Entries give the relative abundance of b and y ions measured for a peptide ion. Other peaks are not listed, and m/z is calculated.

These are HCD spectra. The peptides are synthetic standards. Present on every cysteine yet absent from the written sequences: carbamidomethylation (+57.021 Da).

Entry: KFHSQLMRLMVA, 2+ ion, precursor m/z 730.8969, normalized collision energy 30
- 593.315:1000 y10++
- 1048.564:894 y9
- 686.373:798 b11++
- 636.839:463 b10++
- 961.532:391 y8
- 1185.623:330 y10
- 413.230:249 b3
- 833.474:210 y7
- 1332.692:206 y11
- 720.390:203 y6
- 571.319:195 b9++
- 514.777:174 b8++
- 189.123:164 y2
- 276.171:132 b2
- 628.320:128 b5
- 500.262:109 b4
- 666.849:95 y11++
- 589.349:92 y5
- 1272.670:86 b10
- 741.404:75 b6

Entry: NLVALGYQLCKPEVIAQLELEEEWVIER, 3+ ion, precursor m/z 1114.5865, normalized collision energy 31
- 327.203:1000 b3
- 228.134:802 b2
- 1089.521:753 y8
- 1331.648:724 y10
- 1202.605:660 y9
- 398.240:621 b4
- 417.246:516 y3
- 960.479:504 y7
- 175.119:492 y1
- 1444.732:438 y11
- 516.314:372 y4
- 831.436:362 y6
- 304.162:362 y2
- 702.393:346 y5
- 1643.828:219 y13
- 511.324:184 b5
- 1260.677:121 b11
- 731.409:105 b7
- 972.551:91 b9
- 568.345:86 b6

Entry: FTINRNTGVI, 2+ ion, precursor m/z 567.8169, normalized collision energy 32
- 904.464:1000 b8
- 886.510:644 y8
- 1003.532:437 b9
- 773.426:408 y7
- 132.102:321 y1
- 249.123:238 b2
- 987.558:200 y9
- 231.170:121 y2
- 452.735:93 b8++
- 746.394:93 b6
- 847.442:79 b7
- 659.383:76 y6
- 632.352:61 b5
- 424.225:33 b7++
- 502.270:24 b9++

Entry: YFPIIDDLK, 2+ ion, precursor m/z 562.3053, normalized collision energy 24
- 407.239:1000 y7++
- 813.472:805 y7
- 311.139:199 b2
- 260.197:78 y2
- 603.335:72 y5
- 480.774:36 y8++
- 716.419:34 y6
- 490.251:14 y4
- 960.540:11 y8
- 375.224:10 y3
- 147.113:7 y1
- 408.192:6 b3
- 864.414:4 b7
- 521.276:2 b4

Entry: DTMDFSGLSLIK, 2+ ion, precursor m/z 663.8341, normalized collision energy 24
- 979.546:1000 y9
- 717.451:752 y7
- 864.519:681 y8
- 1110.586:510 y10
- 217.082:452 b2
- 630.419:380 y6
- 463.149:320 b4
- 555.797:290 y10++
- 460.313:197 y4
- 147.113:147 y1
- 610.218:118 b5
- 260.197:106 y2
- 348.122:67 b3
- 697.250:63 b6
- 373.281:52 y3
- 573.397:45 y5
- 867.355:44 b8
- 606.321:22 y11++
- 1067.471:20 b10
- 954.387:19 b9
- 1180.555:17 b11
- 432.763:17 y8++
- 754.271:8 b7

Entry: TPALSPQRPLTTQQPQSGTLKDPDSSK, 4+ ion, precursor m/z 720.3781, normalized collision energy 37
- 533.257:1000 y5
- 270.145:553 b3
- 199.108:439 b2
- 321.177:310 y3
- 680.341:230 y13++
- 648.284:208 y6
- 1134.564:205 y11
- 1359.675:183 y13
- 470.261:160 b5
- 147.113:148 y1
- 776.378:140 y7
- 383.229:130 b4
- 234.145:116 y2
- 1047.532:101 y10
- 889.463:80 y8
- 581.833:67 b11++
- 436.204:59 y4
- 990.510:54 y9
- 567.786:43 y11++
- 531.309:42 b10++
- 1391.764:35 b13
- 695.372:33 b7
- 760.415:33 b14++
- 631.815:32 y12++
- 524.269:31 y10++
- 696.386:29 b13++
- 632.356:28 b12++
- 851.473:28 b8
- 870.456:24 y24+++
- 426.240:21 b8++
- 445.235:20 y8++
- 803.750:18 y22+++
- 297.159:16 y8+++
- 474.767:16 b9++
- 1519.823:16 b14
- 909.447:14 y17++
- 495.759:14 y9++
- 1092.566:14 y20++
- 832.761:13 y23+++
- 1248.638:12 y23++
- 894.135:11 y25+++
- 1014.516:11 y19++
- 744.370:11 y14++

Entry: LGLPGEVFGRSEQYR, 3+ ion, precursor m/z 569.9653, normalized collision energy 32
- 712.849:1000 y12++
- 664.323:284 y11++
- 797.902:172 y14++
- 171.113:70 b2
- 571.291:68 y9++
- 175.119:60 y1
- 635.812:60 y10++
- 521.757:57 y8++
- 769.392:37 y13++
- 284.197:28 b3
- 682.315:22 y5
- 448.223:18 y7++
- 466.241:17 y3

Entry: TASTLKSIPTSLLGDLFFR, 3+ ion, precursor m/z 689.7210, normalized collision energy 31
- 754.388:1000 y6
- 689.383:470 b7
- 867.472:378 y7
- 582.340:231 y4
- 697.367:179 y5
- 689.890:177 y12++
- 175.119:135 y1
- 1200.683:123 b12
- 469.256:116 y3
- 1087.599:107 b11
- 1265.689:84 y11
- 802.467:64 b8
- 1067.588:59 y9
- 322.187:55 y2
- 980.556:50 y8
- 600.845:41 b12++
- 434.240:39 y7++
- 544.303:38 b11++
- 260.124:25 b3
- 173.092:23 b2
- 500.787:23 b10++

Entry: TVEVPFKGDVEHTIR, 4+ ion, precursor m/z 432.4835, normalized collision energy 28
- 433.567:1000 y11+++
- 649.846:899 y11++
- 201.123:504 b2
- 527.786:289 y9++
- 601.309:168 b11++
- 601.320:168 y10++
- 466.589:126 y12+++
- 509.604:121 y13+++
- 926.469:116 y8
- 542.626:102 y14+++
- 526.310:101 y4
- 463.738:94 y8++
- 389.251:90 y3
- 699.380:77 y12++
- 263.658:76 y4++
- 377.714:57 y6++
- 1054.564:45 y9
- 655.352:41 y5
- 754.421:29 y6
- 175.119:29 y1
- 328.180:29 y5++
- 763.902:26 y13++
- 330.166:25 b3
- 401.216:19 y10+++
- 288.203:16 y2
- 429.234:7 b4
- 869.448:6 y7
- 1201.610:6 b11
- 1201.632:6 y10
- 352.193:5 y9+++

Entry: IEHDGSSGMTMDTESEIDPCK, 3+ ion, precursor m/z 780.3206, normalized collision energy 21
- 404.196:1000 y3
- 848.382:824 y7
- 519.223:670 y4
- 632.307:447 y5
- 681.769:415 b13++
- 761.350:380 y6
- 1193.499:377 y10
- 631.245:361 b12++
- 746.290:352 b14++
- 968.383:322 b18++
- 854.327:289 b16++
- 977.424:261 y8
- 1015.415:255 b10
- 914.367:252 b9
- 1078.472:222 y9
- 508.211:206 b10++
- 910.869:163 b17++
- 1261.482:146 b12
- 789.806:145 b15++
- 147.113:128 y1
- 1146.455:100 b11
- 713.297:100 y12++
- 662.773:98 y11++
- 1324.540:92 y11
- 783.327:90 b8
- 539.740:81 y9++
- 573.731:72 b11++
- 307.143:65 y2
- 597.253:62 y10++
- 1362.530:54 b13
- 1048.914:52 y19++
- 1425.587:50 y12

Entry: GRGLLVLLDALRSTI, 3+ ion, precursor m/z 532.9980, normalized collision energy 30
- 596.388:1000 b6
- 775.431:896 y7
- 709.472:873 b7
- 660.404:395 y6
- 132.102:394 y1
- 888.515:313 y8
- 589.367:300 y5
- 476.283:227 y4
- 497.319:205 b5
- 355.240:161 b7++
- 733.446:156 b14++
- 298.698:146 b6++
- 682.922:103 b13++
- 639.406:102 b12++
- 1001.599:59 y9
- 937.583:55 b9
- 444.761:51 y8++
- 411.782:44 b8++
- 249.163:33 b5++
- 1008.620:27 b10

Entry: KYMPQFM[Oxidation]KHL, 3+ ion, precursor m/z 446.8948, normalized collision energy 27
- 458.739:1000 y7++
- 605.791:553 y9++
- 524.259:395 y8++
- 691.360:364 y5
- 916.471:350 y7
- 423.206:295 b3
- 132.102:259 y1
- 648.317:251 b5
- 269.161:231 y2
- 520.259:197 b4
- 544.291:175 y4
- 346.183:84 y5++
- 604.291:79 b9++
- 292.166:62 b2
- 397.256:59 y3
- 324.662:37 b5++
- 410.213:34 y6++
- 260.633:24 b4++

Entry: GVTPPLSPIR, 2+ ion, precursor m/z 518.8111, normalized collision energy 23
- 390.242:1000 y7++
- 440.766:348 y8++
- 779.477:232 y7
- 258.145:99 b3
- 682.425:90 y6
- 157.097:46 b2
- 880.525:36 y8
- 341.716:31 y6++
- 472.288:13 y4
- 385.256:10 y3
- 585.372:6 y5
- 652.366:5 b7
- 565.334:4 b6
- 175.119:3 y1
- 355.198:2 b4